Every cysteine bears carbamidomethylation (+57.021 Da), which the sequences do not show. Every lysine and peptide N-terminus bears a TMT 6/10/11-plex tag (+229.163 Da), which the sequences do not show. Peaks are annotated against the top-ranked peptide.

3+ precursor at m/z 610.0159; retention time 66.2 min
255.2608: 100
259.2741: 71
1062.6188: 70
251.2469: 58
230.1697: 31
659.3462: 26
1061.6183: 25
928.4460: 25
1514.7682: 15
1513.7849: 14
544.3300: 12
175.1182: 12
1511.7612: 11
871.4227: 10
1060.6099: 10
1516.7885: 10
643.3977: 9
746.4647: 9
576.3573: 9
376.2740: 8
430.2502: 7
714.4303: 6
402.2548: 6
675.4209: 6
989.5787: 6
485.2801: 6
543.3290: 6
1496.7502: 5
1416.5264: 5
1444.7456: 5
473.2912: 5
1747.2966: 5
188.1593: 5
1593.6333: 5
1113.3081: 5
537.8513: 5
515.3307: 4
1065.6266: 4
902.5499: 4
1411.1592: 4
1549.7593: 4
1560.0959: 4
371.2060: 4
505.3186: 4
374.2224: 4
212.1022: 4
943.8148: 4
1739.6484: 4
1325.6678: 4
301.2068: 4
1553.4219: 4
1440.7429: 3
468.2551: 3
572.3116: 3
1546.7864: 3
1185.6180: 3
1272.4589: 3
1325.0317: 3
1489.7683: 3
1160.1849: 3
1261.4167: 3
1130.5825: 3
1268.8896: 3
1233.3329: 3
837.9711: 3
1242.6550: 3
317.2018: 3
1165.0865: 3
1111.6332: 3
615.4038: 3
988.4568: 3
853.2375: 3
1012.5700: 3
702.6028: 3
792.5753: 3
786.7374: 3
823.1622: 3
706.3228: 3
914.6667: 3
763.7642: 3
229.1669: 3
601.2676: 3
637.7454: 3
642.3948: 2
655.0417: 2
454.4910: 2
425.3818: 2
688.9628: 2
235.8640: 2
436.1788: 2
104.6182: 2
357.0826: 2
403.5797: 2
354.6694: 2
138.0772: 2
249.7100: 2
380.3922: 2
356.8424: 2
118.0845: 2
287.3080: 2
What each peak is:
y1 +R: 175.1182
y4 +PNV: 485.2801
y5 +S: 572.3116
y6 +S: 659.3462
y8 +PD: 871.4227
y9 +G: 928.4460
b1 +A: 301.2068
b2 +E: 430.2502
b3 +I: 543.3290
y3-NH3: 371.2060
y4-NH3: 468.2551
a2: 402.2548
a3: 515.3307
whole tag: 230.1697
Potential peptides:
#1 AEIKGPDSSPNVR: 90%
Chemical formula: C73[13C]8H136N20[15N]2O25 | Calculated mass: 1827.0256 Da | Precursor mass error: +0.1 ppm | Matched intensity: 18% | Bond coverage: 9 of 12 | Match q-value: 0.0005 | Protein match: Filamin (MGAL_10B000650, A0A8B6DL76) | Observed mass: 1827.026 Da | Residues the ladder does not order: P6-D7, P10-V12

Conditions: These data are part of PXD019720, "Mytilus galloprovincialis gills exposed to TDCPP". Sampled organism(s): Mytilus galloprovincialis. Sample conditions: run type: fraction series; material: gills; mixed conditions: control, solvent control (acetone) and TDCPP 10 µg/L at 7 and 28 days; extract: high pH reversed-phase peptide fraction; fraction: fraction 4. The protease used was trypsin. Which instrument? LTQ Orbitrap Elite.